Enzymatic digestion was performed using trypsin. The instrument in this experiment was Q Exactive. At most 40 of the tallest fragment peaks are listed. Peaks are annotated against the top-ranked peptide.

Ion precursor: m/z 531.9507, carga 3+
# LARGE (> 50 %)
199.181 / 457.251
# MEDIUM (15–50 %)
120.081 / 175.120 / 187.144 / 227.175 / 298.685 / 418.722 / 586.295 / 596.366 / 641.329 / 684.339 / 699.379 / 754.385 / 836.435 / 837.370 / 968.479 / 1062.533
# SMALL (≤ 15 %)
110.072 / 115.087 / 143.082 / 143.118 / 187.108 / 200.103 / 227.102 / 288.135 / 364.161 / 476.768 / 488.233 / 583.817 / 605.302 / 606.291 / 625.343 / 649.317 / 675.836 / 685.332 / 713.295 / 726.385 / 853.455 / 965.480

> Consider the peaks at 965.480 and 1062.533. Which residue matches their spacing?
The peaks are 97.053 apart, matching proline (P) with residue mass 97.053.

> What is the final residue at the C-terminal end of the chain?
R, that is, arginine.

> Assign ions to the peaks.
* 175.120 = y1
* 457.251 = y4
* 586.295 = y5
* 699.379 = y6
* 836.435 = y7
* 418.722 = y7^2
* 965.480 = y8
* 1062.533 = y9
* 605.302 = y10^2
* 684.339 = y12^2
* 227.175 = b2
* 199.181 = a2
* 227.102 = int(PE)
* 364.161 = int(PEH)
* 606.291 = int(PEHLE)
* 110.072 = immonium H
* 120.081 = immonium F

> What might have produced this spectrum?
IIASFPEHLEPGQR (0.99)